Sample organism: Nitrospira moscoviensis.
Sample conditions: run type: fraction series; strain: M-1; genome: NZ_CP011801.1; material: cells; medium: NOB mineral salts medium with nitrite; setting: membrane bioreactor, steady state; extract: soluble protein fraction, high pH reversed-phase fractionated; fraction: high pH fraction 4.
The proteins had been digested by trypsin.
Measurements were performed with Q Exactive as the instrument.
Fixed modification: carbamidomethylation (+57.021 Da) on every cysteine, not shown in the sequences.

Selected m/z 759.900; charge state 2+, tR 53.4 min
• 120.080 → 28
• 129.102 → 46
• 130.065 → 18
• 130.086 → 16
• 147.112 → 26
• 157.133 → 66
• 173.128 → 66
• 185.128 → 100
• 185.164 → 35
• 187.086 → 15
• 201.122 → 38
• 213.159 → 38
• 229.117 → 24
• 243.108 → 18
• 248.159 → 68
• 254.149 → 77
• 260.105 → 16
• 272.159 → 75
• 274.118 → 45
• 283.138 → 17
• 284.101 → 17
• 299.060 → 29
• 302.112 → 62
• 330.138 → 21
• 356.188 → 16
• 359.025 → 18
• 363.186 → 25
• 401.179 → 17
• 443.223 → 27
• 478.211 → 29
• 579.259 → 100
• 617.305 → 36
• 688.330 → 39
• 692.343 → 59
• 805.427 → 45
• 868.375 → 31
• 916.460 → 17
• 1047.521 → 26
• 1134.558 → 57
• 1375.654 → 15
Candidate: LASLSNQLITDDTK
Probability correct: 99%
PTMs: none | Chemical formula: C64H111N17O25 | Share of listed intensity explained: 67% | Cleavages seen: 11 of 13 | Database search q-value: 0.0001 | Protein: HTH HARE-type domain-containing protein (NITMOv2_0042, A0A0K2G697) | Location: 59-72 | Protein's organism: Nitrospira moscoviensis | Precursor neutral mass: 1517.785 Da
Marked peaks: y1-H2O+ (129.102) | y1-NH3+ (130.086) | y1+ (147.112) | a2+ (157.133) | internal SL-CO (173.128) | b2+ (185.128) | internal SL (201.122) | internal NQ (243.108) | y2+ (248.159) | b3-H2O+ (254.149) | b3+ (272.159) | internal SNQ (330.138) | internal NQL (356.188) | y3+ (363.186) | internal LSNQ (443.223) | y4+ (478.211) | y5+ (579.259) | y6+ (692.343) | y7+ (805.427) | y8-NH3+ (916.460) | y9+ (1047.521) | y10+ (1134.558)